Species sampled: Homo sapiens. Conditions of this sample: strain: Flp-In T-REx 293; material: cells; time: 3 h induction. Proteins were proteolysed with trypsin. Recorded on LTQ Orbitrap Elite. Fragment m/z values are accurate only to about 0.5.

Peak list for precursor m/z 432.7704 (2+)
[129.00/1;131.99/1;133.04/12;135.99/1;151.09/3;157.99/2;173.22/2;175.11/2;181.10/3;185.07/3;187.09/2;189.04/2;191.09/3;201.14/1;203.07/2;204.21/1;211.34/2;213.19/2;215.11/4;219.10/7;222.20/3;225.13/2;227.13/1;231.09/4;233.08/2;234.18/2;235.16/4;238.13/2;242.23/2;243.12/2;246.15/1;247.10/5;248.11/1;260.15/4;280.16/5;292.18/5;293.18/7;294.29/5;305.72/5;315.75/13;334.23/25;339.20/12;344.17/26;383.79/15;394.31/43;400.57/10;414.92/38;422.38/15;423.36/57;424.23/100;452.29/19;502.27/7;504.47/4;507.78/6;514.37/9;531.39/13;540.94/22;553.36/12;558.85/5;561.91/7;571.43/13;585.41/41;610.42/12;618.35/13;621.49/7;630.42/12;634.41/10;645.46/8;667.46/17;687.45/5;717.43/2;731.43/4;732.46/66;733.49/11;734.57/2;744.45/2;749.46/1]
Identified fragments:
- parent-18(2+), 424.23
- y6, 732.46
- y5, 585.41
- b3-17 or y3-17, 334.23
- b6-17, 667.46
- b5-17, 610.42
- y6 iso1, 733.49
- y4 or b4, 514.37
- b2, 280.16
- y1, 181.10
Matches:
1) K(+4.03)FAYLGR(+6.02) (95%)
Monoisotopic mass: 863.5263 Da | Precursor error: -0.0 ppm | Explained intensity: 36% | Bond coverage: 3 of 6 | Protein match: Large ribosomal subunit protein uL13 (RPL13A, P40429) | Taxon: Homo sapiens